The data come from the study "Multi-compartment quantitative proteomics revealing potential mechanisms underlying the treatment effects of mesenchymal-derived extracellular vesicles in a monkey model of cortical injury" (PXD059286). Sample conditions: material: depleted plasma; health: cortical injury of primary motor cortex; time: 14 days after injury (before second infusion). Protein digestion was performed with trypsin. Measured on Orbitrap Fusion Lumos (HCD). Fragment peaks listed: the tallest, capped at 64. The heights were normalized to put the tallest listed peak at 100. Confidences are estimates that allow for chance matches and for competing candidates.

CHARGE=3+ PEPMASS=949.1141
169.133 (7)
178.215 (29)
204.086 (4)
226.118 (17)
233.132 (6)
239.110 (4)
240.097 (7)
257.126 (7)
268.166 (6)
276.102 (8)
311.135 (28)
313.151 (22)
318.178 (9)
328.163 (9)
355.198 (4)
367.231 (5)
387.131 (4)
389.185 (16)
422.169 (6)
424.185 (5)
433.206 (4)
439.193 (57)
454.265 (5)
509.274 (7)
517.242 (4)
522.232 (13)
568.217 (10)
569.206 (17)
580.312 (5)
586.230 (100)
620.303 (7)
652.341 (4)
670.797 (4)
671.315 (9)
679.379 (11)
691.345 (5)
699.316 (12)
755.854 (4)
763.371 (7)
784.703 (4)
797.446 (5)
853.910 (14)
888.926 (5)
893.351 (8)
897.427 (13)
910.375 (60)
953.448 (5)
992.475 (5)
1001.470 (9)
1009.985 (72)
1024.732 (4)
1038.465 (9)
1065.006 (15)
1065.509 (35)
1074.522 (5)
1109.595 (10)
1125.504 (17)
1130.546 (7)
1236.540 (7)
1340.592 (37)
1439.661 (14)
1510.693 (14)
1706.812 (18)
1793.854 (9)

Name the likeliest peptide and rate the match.
[Gln->pyro-Glu]-QAQQM[Oxidation]IQPQSPVAVSQSKPGC[Carbamidomethyl]YDNGK
Conf.: near certain, 99%

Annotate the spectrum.
318.178 is y3, 433.206 is y4, 910.375 is y8, 1038.465 is y9, 1125.504 is y10, 1340.592 is y12, 670.797 is y12++, 1439.661 is y13, 1510.693 is y14, 755.854 is y14++, 1706.812 is y16, 853.910 is y16++, 1793.854 is y17, 897.427 is y17++, 1009.985 is y19++, 1130.546 is y21++, 311.135 is b3, 439.193 is b4, 586.230 is b5, 699.316 is b6, 893.351 is y8-NH3, 1236.540 is y11-NH3, 888.926 is y17-NH3++, 1001.470 is y19-NH3++, 1065.006 is y20-H2O++, 1065.509 is y20-NH3++, 422.169 is b4-NH3, 522.232 is b5-CH4SO, 568.217 is b5-H2O, 569.206 is b5-NH3, 763.371 is b7-CH4SO, 671.315 is a6, 226.118 is internal-QP, 257.126 is internal-QQ, 268.166 is internal-PVA, 276.102 is internal-QM[Oxidation], 313.151 is internal-PQS, 328.163 is internal-AQQ, 355.198 is internal-SPVA, 389.185 is internal-QM[Oxidation]I, 454.265 is internal-PVAVS, 509.274 is internal-PQSPV, 517.242 is internal-QQM[Oxidation]I, 580.312 is internal-PQSPVA

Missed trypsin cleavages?
Zero.

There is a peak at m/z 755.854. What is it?
The peak at m/z 755.854 is y14++: the last 14 residues (AVSQSKPGCYDNGK), charge 2+.

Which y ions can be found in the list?
y3, y4, y8, y9, y10, y12, y13, y14, y16, y17, y19 and y21.